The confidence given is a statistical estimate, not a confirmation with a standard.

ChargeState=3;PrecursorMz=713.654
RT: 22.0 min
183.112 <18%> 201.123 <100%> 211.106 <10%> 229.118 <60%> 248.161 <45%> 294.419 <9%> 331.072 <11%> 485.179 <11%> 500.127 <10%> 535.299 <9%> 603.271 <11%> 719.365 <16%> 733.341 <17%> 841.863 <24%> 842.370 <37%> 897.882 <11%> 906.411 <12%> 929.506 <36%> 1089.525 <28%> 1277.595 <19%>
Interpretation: EVVEGC[+57.0215]STGMC[+57.0215]PLKNNDTK
Conf.: 90%
Molecular formula: C85H143N25O33S3; Theoretical neutral mass: 2137.9442 Da; Intensity explained: 81%; Bond coverage: 8 of 18; Order not shown by the fragments: E1-V2, V3-E4, G5-C6, S7-T8, G9-M10, P12-L13, K14-D17, T18-K19
Matched peaks: 201.123 [a2+]; 211.106 [b2-H2O+]; 229.118 [b2+]; 248.161 [y2+]; 719.365 [y6+]; 733.341 [y13++]; 841.863 [y15++]; 842.370 [y15++ isotope]; 897.882 [y16-NH3++]; 929.506 [y8+]; 1089.525 [y9+]; 1277.595 [y11+]

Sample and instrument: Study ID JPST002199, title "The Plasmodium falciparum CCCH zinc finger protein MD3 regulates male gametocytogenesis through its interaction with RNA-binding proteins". Sample details: organism: Plasmodium falciparum. The proteins had been digested by trypsin. Note that fragmentation was by HCD.